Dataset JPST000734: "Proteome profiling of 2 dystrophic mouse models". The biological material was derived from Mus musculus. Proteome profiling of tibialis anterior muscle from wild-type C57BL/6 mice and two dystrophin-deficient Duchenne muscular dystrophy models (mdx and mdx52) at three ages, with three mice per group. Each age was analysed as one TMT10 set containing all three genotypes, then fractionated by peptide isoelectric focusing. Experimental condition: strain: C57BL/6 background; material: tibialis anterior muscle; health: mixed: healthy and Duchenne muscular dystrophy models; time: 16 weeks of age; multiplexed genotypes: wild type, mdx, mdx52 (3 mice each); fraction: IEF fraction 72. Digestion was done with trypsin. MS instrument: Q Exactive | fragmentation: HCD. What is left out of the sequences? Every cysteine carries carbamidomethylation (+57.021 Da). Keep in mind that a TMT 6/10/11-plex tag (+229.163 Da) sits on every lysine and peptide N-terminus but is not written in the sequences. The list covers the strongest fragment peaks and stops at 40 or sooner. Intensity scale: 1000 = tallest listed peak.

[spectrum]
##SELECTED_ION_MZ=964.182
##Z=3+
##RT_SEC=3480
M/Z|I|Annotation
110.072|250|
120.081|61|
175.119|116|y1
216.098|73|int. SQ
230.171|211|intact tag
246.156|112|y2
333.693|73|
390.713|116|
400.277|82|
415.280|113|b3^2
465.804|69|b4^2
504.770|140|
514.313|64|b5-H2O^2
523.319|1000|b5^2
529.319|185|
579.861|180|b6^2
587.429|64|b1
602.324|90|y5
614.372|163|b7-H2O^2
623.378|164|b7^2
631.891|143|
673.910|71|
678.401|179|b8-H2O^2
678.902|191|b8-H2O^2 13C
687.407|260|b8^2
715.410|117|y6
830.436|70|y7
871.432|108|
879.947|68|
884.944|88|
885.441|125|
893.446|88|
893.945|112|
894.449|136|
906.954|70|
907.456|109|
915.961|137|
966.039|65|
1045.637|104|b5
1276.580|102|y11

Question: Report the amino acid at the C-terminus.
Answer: That is arginine (R).

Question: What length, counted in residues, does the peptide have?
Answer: Its length is 21 residues.

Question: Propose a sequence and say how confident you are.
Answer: KLETDISQIQGEMEDIVQEAR (very strong, 99%)

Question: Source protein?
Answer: Myosin-2 (Myh2, G3UW82), residues 1736 to 1756; the same sequence is also encoded elsewhere (other genes: 2).

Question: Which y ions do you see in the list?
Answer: y1, y2, y5, y6, y7 and y11.